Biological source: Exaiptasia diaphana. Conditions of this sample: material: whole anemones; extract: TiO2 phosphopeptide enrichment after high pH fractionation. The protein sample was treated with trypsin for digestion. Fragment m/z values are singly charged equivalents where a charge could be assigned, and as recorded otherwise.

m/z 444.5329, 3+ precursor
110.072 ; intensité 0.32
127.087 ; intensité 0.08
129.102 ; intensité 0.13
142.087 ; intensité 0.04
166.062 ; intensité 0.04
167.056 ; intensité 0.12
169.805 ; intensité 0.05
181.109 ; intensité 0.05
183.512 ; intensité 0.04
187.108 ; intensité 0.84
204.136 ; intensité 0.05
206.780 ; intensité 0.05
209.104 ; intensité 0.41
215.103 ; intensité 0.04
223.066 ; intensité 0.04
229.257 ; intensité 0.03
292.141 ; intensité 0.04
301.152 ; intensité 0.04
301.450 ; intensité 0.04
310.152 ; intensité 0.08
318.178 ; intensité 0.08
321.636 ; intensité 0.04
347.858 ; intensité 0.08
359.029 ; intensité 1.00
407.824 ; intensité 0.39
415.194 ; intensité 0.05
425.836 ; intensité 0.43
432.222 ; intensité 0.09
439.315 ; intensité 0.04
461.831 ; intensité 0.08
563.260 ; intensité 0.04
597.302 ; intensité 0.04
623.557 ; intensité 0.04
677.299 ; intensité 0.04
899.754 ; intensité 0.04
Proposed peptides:
#1 DVAHTMNMNNGK | 99%
PTMs: none
Theoretical neutral mass: 1330.5758 Da
Mass error: +0.8 ppm
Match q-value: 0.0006
Neutral mass: 1330.577 Da
Ions assigned:
110.072 → H immonium
129.102 → y1-H2O
187.108 → a2
204.136 → y2
215.103 → b2
292.141 → internal AHT-H2O
301.152 → y3-NH3
310.152 → internal AHT
318.178 → y3
415.194 → y4-NH3
432.222 → y4
563.260 → y5
677.299 → y6